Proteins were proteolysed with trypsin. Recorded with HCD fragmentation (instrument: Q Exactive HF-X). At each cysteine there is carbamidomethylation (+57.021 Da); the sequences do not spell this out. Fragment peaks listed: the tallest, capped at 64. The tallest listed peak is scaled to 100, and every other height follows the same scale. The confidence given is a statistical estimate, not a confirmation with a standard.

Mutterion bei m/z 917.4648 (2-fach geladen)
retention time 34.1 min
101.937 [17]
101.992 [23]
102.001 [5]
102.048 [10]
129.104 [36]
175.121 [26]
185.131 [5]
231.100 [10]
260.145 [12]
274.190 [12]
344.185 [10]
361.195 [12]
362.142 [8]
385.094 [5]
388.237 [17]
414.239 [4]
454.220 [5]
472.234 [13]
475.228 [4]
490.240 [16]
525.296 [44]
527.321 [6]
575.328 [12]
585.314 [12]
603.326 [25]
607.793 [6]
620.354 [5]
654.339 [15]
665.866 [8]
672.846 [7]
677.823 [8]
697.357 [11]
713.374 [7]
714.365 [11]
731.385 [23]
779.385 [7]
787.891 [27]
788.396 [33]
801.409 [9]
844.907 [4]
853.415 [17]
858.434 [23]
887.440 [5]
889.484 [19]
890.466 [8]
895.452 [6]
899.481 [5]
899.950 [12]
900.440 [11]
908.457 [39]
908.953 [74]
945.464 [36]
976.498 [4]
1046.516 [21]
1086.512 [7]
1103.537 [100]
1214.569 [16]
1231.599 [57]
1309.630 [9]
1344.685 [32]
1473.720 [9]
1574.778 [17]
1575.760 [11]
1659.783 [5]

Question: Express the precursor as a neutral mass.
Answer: First m/z − 1.00728, then × 2: 1832.915 Da.

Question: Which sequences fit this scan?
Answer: KMTELQGTSGFEHNVR
ID confidence: 99%

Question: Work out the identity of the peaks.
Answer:
175.12 → y1
274.19 → y2
388.24 → y3
525.30 → y4
654.34 → y5
801.41 → y6
858.43 → y7
945.46 → y8
1046.52 → y9
1103.54 → y10
1231.60 → y11
1344.69 → y12
672.85 → y12++
1473.72 → y13
1574.78 → y14
787.89 → y14++
853.42 → y15++
260.15 → b2
361.20 → b3
490.24 → b4
603.33 → b5
731.39 → b6
976.50 → b9
1309.63 → b12
1086.51 → y10-NH3
1214.57 → y11-NH3
607.79 → y11-NH3++
779.39 → y14-NH3++
844.91 → y15-NH3++
585.31 → b5-H2O
713.37 → b6-H2O
714.37 → b6-NH3
575.33 → a5
908.46 → p-H2O++
908.95 → p-NH3++
231.10 → int(TE)
344.19 → int(TEL)
362.14 → int(MTE)
475.23 → int(MTEL)
788.40 → y14++ M+1

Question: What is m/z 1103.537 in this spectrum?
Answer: What appears at m/z 1103.537 is y10, namely the last 10 residues (GTSGFEHNVR), charge 1+.